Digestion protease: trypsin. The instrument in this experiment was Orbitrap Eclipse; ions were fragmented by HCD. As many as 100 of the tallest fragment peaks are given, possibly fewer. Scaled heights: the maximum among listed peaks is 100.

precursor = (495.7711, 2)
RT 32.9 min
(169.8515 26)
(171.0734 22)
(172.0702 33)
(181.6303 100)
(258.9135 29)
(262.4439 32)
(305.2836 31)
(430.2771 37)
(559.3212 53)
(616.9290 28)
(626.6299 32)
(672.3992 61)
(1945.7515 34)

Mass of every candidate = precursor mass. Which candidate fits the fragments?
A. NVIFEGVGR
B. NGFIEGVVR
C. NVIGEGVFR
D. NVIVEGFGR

B, i.e. NGFIEGVVR. b and y ions matched: 0 for A, 4 for B, 0 for C and 0 for D.

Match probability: 99%
Explained peaks: y4 (430.2771); y5 (559.3212); y6 (672.3992); b2 (172.0702)